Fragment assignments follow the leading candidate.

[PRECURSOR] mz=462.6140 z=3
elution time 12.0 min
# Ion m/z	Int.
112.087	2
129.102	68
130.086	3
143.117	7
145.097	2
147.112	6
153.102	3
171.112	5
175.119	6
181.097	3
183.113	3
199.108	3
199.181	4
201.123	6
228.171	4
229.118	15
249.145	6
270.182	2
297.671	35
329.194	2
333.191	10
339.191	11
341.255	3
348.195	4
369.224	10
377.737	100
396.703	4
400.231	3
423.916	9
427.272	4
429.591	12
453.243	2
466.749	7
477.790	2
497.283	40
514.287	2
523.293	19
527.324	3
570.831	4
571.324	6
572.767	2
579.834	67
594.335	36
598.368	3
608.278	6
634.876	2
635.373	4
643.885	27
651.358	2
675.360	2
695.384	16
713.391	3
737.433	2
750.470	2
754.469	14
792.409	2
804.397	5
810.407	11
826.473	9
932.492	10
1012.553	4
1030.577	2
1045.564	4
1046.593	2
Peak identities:
  112.087 immonium R-17
  129.102 y1-18
  130.086 y1-17
  147.112 y1
  228.171 b2
  333.191 y2
  341.255 b3
  429.591 y10^3
  466.749 y7^2
  514.287 y8-18^2
  523.293 y8^2
  527.324 b9^2
  570.831 y9-18^2
  571.324 y9-17^2
  579.834 y9^2
  634.876 y10-18^2
  635.373 y10-17^2
  643.885 y10^2
  675.360 y5
  804.397 y6
  932.492 y7
  1045.564 y8
Candidate peptides: {"VKLLKERGEWK": "99%"}
PTMs: none
Molecular formula: C64H108N18O16
Monoisotopic mass: 1384.8191 Da
Mass error: +0.8 ppm
Bond coverage: 8 of 10
Observed mass: 1384.820 Da
Probably mixed in: LDTPPAGPR [z=2] - y1 175.119, b2 229.118, y3 329.194, y4 400.231, y5 497.283, y6 594.335, y7 695.384, y8 810.407

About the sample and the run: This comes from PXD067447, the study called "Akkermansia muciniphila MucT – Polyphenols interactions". Species: Akkermansia muciniphila ATCC BAA-835. Experimental condition: strain: MucT (ATCC BAA-835); material: cells; medium: basal medium; treatment: vehicle control; time: 21 h. Protease for the digest: trypsin. The peptide ions were fragmented by HCD; the mass spectrometer was Orbitrap Exploris 480.